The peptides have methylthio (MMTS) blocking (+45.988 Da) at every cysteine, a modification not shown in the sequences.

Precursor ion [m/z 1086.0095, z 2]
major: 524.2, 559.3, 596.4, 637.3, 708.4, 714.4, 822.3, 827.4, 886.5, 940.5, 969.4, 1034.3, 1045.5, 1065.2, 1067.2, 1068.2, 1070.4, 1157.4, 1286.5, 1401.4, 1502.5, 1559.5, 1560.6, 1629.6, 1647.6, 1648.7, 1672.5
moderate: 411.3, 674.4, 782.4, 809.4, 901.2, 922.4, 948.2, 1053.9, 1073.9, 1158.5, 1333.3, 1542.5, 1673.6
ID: AGELQLGTDESTFNAILCSR
P(correct): 0.99
Modified residues: only the fixed ones | Mass error: +0.5 ppm | Explained intensity: 54% | Cleavages seen: 14 of 19 | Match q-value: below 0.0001 | From protein: Annexin (BEMITA_LOCUS1786, A0A9P0A1R5) | Neutral mass: 2170.004 Da | Residues whose order the peaks leave open: A1-L4, C18-R20
Peak labels: y3 = 411.3, y4 = 524.2, y5 = 637.3, y6 = 708.4, y7 = 822.3, y16++ = 901.2, y8 = 969.4, y9 = 1070.4, y10 = 1157.4, y10 isotope = 1158.5, y11 = 1286.5, y12 = 1401.4, y13 = 1502.5, y14-NH3 = 1542.5, y14 = 1559.5, y14 isotope = 1560.6, b16-H2O = 1629.6, b16 = 1647.6, b16 isotope = 1648.7, y15 = 1672.5, y15 isotope = 1673.6

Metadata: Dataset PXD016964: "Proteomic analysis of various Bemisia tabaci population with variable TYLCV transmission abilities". Organism(s): Bemisia tabaci. Sample conditions: material: whole adult insects; medium: cotton seedlings. The protease used was trypsin. Acquisition was done on LTQ Orbitrap Velos. Fragment tolerance: 0.5 m/z.